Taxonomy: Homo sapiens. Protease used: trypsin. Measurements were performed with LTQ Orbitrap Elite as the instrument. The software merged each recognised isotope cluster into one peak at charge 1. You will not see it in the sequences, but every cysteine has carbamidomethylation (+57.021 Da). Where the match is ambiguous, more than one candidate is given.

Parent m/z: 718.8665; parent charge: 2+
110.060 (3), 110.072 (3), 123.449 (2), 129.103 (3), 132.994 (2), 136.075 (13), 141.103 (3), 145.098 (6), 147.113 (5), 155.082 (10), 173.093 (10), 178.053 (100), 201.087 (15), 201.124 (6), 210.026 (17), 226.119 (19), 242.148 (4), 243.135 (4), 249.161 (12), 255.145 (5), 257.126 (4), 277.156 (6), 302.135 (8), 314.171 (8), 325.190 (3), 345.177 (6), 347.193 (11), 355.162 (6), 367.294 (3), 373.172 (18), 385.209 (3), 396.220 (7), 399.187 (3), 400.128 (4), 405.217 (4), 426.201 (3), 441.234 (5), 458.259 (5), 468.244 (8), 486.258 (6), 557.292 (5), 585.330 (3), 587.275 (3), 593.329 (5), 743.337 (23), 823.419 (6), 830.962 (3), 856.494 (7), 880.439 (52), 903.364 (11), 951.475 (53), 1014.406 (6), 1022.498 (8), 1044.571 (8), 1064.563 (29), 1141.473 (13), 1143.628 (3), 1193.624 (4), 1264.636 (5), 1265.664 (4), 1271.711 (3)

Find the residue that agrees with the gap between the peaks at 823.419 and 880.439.
The gap amounts to 57.020; the matching residue is glycine (G) at residue mass 57.021.

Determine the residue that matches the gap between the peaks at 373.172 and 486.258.
The distance between the peaks is 113.086, which fits the residue mass of leucine or isoleucine (L/I), 113.084.

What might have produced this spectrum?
{"ATAELAGTEFVAEK": 0.99}

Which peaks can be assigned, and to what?
y1-H2O (129.103); a2 (145.098); y1 (147.113); b2-H2O (155.082); b2 (173.093); internal AE (201.087); b3-H2O (226.119); internal LAG (242.148); internal EL (243.135); internal TAE (302.135); internal AEL (314.171); a4 (345.177); y3 (347.193); b4-H2O (355.162); b4 (373.172); internal AELA (385.209); a5 (458.259); b5-H2O (468.244); b5 (486.258); b6 (557.292); y5 (593.329); y7 (823.419); y8 (880.439); y9 (951.475); y10 (1064.563); y12 (1264.636)